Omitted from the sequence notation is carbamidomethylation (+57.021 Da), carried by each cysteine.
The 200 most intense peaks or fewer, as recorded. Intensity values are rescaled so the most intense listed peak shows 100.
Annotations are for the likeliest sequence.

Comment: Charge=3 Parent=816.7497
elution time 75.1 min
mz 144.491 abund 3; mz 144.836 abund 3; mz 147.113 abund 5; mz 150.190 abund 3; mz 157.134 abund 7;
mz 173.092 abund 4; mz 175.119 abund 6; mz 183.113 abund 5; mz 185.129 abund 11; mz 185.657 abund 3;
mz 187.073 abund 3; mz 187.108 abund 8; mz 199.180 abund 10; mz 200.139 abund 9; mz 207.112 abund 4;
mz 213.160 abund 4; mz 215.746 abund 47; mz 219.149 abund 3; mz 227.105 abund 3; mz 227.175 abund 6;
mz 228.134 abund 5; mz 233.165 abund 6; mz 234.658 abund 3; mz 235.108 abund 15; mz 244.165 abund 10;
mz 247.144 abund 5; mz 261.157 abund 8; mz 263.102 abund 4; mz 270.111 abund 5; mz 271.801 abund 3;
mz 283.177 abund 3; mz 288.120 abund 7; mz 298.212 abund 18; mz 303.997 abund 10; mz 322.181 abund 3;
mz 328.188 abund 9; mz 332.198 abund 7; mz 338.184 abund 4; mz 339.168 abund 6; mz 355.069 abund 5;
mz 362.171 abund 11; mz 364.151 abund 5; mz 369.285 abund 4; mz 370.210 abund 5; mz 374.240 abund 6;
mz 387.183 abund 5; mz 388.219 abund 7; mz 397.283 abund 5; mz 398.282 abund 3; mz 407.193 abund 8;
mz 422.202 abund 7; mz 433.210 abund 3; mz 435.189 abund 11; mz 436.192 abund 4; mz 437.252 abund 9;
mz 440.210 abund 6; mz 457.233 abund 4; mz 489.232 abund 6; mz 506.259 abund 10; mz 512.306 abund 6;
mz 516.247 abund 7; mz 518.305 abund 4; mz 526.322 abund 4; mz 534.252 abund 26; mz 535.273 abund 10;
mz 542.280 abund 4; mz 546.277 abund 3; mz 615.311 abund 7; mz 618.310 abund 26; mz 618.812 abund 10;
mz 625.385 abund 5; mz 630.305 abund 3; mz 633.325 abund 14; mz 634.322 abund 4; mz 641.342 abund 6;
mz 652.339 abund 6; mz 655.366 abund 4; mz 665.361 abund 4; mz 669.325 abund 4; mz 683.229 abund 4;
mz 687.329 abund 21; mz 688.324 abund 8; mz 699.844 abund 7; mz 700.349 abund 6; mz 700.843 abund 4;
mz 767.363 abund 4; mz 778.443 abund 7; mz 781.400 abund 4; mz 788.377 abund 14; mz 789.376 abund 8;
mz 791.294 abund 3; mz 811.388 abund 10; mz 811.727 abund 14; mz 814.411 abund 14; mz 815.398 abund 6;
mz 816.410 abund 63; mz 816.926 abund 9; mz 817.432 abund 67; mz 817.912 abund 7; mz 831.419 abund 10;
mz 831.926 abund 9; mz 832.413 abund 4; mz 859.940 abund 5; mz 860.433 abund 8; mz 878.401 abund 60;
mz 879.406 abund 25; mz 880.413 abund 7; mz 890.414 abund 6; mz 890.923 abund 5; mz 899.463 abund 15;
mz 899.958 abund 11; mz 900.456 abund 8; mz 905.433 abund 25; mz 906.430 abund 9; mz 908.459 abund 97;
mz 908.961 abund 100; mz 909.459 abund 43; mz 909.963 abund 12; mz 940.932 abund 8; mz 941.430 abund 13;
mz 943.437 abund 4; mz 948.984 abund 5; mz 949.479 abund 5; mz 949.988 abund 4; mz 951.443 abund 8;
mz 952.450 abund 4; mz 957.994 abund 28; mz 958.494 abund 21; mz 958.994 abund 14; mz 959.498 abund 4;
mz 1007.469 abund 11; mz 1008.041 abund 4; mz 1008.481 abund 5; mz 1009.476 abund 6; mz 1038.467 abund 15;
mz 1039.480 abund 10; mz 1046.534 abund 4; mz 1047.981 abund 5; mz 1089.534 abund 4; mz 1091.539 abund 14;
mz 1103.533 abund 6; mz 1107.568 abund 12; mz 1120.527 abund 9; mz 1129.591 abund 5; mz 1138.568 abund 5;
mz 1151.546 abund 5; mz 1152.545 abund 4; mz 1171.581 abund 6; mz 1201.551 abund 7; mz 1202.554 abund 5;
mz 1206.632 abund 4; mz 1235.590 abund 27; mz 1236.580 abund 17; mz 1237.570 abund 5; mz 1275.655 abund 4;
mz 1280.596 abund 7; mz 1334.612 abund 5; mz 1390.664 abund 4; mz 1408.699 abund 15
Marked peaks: 147.113 -> y1 | 244.165 -> y2 | 388.219 -> y4 | 687.329 -> y7 | 788.377 -> y8 | 951.443 -> y9 | 1038.467 -> y10 | 1151.546 -> y11 | 1280.596 -> y12 | 831.419 -> y16(2+) | 859.940 -> y17(2+) | 908.459 -> y18(2+) | 957.994 -> y19(2+) | 1138.568 -> y22(2+) | 173.092 -> b2 | 288.120 -> b3 | 435.189 -> b4 | 534.252 -> b5 | 633.325 -> b6 | 370.210 -> y4-H2O | 669.325 -> y7-H2O | 899.463 -> y18-H2O(2+) | 948.984 -> y19-H2O(2+) | 270.111 -> b3-H2O | 516.247 -> b5-H2O | 615.311 -> b6-H2O | 407.193 -> a4 | 506.259 -> a5 | 283.177 -> internal PGK | 362.171 -> internal DFV | 364.151 -> internal TDF | 437.252 -> internal PGPGK | 436.192 -> b4 isotope | 789.376 -> y8 isotope | 831.926 -> y16(2+) isotope | 899.958 -> y18-H2O(2+) isotope | 900.456 -> y18-H2O(2+) 2nd isotope | 908.961 -> y18(2+) isotope | 909.459 -> y18(2+) 2nd isotope | 909.963 -> y18(2+) 3rd isotope | 949.479 -> y19-H2O(2+) isotope | 949.988 -> y19-H2O(2+) 2nd isotope | 952.450 -> y9 isotope | 958.494 -> y19(2+) isotope | 958.994 -> y19(2+) 2nd isotope | 959.498 -> y19(2+) 3rd isotope | 1152.545 -> y11 isotope
Plausible peptides:
1) ATDFVVPGPGKVEISYTPSDGSPK, 0.98
PTMs: none; Theoretical neutral mass: 2447.2220 Da; Backbone bonds with an ion: 16 of 23; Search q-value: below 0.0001; From protein: Isocitrate dehydrogenase [NADP] cytoplasmic (IDH1, Q9XSG3); Protein positions: 141-164; Order not shown by the fragments: A1-T2, P9-V12, P18-D20, G21-S22
Likely also present: AILVDLEPGTM(ox)DSVR [z=2] - 175.119 -> y1 | 185.129 -> b2 | 298.212 -> b3 | 397.283 -> b4 | 512.306 -> b5 | 878.401 -> y8 | 1120.527 -> y10

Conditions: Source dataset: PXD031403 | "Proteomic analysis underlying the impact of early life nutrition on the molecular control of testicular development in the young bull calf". The specimen is from Bos taurus. The sample: material: testes parenchyma. Protease used: trypsin. How were the spectra acquired? On Q Exactive, using HCD.